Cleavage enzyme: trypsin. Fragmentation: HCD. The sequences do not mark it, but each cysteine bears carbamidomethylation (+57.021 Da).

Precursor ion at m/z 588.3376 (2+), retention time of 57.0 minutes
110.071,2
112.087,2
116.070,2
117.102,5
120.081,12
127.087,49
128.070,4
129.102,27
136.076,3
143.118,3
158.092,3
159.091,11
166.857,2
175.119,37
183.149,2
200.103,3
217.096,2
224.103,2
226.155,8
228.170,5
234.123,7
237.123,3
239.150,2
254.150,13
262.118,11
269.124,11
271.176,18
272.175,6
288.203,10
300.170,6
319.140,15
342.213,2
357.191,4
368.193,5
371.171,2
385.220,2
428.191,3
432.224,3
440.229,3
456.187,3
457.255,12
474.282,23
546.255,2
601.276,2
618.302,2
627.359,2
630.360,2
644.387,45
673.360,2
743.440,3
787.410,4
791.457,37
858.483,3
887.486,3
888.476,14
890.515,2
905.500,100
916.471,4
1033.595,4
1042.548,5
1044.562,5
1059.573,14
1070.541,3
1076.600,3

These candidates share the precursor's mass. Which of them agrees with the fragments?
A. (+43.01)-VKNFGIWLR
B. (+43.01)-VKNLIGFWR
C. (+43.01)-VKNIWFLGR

Choose A, (+43.01)-VKNFGIWLR. The b and y ions that match come to 10 for A, 6 for B and 6 for C.

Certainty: 0.99
Labelled peaks:
| m/z | ion |
|---|---|
| 175.119 | y1 |
| 288.203 | y2 |
| 474.282 | y3 |
| 644.387 | y5 |
| 791.457 | y6 |
| 905.500 | y7 |
| 1033.595 | y8 |
| 271.176 | b2 |
| 385.220 | b3 |
| 888.476 | b7 |
| 158.092 | y1-17 |
| 457.255 | y3-17 |
| 627.359 | y5-17 |
| 254.150 | b2-17 |
| 368.193 | b3-17 |
| 234.123 | internal NF-28 |
| 262.118 | internal NF |
| 272.175 | internal IW-28 |
| 300.170 | internal IW |
| 319.140 | internal NFG |
| 357.191 | internal GIW |
| 432.224 | internal NFGI |
| 112.087 | Imm-R-17 |
| 120.081 | Imm-F |
| 159.091 | Imm-W |